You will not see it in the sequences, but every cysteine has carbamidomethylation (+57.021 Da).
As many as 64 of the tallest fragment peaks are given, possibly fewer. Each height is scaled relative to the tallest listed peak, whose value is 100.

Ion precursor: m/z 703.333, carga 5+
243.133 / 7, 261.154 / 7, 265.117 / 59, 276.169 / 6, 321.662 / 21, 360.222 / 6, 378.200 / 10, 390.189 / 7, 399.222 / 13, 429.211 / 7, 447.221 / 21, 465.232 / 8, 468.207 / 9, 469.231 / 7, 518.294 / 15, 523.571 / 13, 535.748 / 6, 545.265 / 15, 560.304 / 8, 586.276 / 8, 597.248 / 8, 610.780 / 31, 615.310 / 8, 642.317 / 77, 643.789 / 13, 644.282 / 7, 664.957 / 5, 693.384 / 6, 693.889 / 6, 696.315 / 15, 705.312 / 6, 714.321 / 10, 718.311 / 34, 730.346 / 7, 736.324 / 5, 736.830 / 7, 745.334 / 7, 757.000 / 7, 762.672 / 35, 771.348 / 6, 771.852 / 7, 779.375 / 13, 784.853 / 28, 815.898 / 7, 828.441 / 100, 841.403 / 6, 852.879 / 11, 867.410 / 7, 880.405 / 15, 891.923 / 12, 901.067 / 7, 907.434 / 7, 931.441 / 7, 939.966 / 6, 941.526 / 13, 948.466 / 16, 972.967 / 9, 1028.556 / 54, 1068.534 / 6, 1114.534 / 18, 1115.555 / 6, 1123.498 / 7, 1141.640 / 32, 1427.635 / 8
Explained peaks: y5 at 545.265 | y6 +P at 642.317 | y6^2 at 321.662 | y7 +H at 779.375 | y7^2 at 390.189 | y8 +Q at 907.434 | y9^2 +Y at 535.748 | y10^2 +T at 586.276 | y11^2 +D at 643.789 | y13^2 +GQ at 736.324 | y14^2 +P at 784.853 | y14^3 at 523.571 | y20^3 at 762.672 | b2 +FK at 276.169 | b4 +LE at 518.294 | b10 at 1114.534 | b17^2 at 972.967 | b25-NH3^2 at 1427.635 | internal PPTGD at 468.207 | internal PPTGDE at 597.248 | internal PSRDFD at 718.311 | y13^2 isotope at 736.830
Ranked matches:
#1 FKLEPPTGDELPSRDFDPGQDTYQHPPSEGR - 0.90
Mods: none | Elemental formula: C154H226N42O53 | Share of listed intensity explained: 38% | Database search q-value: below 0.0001 | Protein: Aconitate hydratase, mitochondrial (ACO2, A0A671VX76) | Residues: 576-606 | Organism: Sparus aurata | Observed mass: 3511.629 Da

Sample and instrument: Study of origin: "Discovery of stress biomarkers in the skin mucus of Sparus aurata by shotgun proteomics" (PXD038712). Species sampled: Sparus aurata. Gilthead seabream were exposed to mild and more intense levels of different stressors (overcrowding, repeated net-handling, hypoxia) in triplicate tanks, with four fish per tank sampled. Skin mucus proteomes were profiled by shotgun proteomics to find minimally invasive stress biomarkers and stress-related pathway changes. Conditions of this sample: material: skin mucus; treatment: hypoxia. Digestion of the proteins employed trypsin. Data acquired on Q Exactive.